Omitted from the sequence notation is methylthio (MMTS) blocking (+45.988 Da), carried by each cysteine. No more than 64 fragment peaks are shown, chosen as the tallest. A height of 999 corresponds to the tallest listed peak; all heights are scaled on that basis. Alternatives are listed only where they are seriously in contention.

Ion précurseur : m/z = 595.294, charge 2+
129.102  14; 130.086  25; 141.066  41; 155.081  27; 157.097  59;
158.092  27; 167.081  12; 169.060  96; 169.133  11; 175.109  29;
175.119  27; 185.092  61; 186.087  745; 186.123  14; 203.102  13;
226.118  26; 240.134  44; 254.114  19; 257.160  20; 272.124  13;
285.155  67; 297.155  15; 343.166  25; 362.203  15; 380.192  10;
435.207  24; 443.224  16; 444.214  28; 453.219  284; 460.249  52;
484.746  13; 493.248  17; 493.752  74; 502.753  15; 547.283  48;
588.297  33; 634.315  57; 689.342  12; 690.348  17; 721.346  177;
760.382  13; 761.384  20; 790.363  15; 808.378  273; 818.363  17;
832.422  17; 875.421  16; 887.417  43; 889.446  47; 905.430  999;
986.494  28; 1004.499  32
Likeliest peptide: ANVPSSSSPTSR - 0.99
Elemental formula: C47H80N16O20 | Theoretical neutral mass: 1188.5735 Da | Intensity explained: 86% | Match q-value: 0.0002 | Source protein: Uncharacterized protein (AXG93_1823s1020, A0A176VWK6) | Species: Marchantia polymorpha | Observed mass: 1188.573 Da | Order not fixed by the main ion series: A1-N2, P9-S11
What each peak is:
129.102  14 "unassigned"; 130.086  25 "unassigned"; 141.066  41 "unassigned"; 155.081  27 "unassigned"; 157.097  59 "internal PS-CO";
158.092  27 "a2"; 167.081  12 "internal PS-H2O"; 169.060  96 "b2-NH3"; 169.133  11 "unassigned"; 175.109  29 "unassigned";
175.119  27 "y1"; 185.092  61 "internal PS"; 186.087  745 "b2"; 186.123  14 "unassigned"; 203.102  13 "unassigned";
226.118  26 "unassigned"; 240.134  44 "unassigned"; 254.114  19 "internal PSS-H2O"; 257.160  20 "a3"; 272.124  13 "internal PSS";
285.155  67 "b3"; 297.155  15 "unassigned"; 343.166  25 "unassigned"; 362.203  15 "unassigned"; 380.192  10 "unassigned";
435.207  24 "unassigned"; 443.224  16 "y4-NH3"; 444.214  28 "y9-H2O++"; 453.219  284 "y9++"; 460.249  52 "y4";
484.746  13 "unassigned"; 493.248  17 "unassigned"; 493.752  74 "y10-H2O++"; 502.753  15 "y10++"; 547.283  48 "y5";
588.297  33 "unassigned"; 634.315  57 "y6"; 689.342  12 "unassigned"; 690.348  17 "unassigned"; 721.346  177 "y7";
760.382  13 "unassigned"; 761.384  20 "unassigned"; 790.363  15 "y8-H2O"; 808.378  273 "y8"; 818.363  17 "unassigned";
832.422  17 "unassigned"; 875.421  16 "unassigned"; 887.417  43 "y9-H2O"; 889.446  47 "unassigned"; 905.430  999 "y9";
986.494  28 "y10-H2O"; 1004.499  32 "y10"

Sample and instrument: The biological source of the sample is Marchantia polymorpha. The digestion used trypsin. Run on Orbitrap Exploris 480, fragmented with HCD.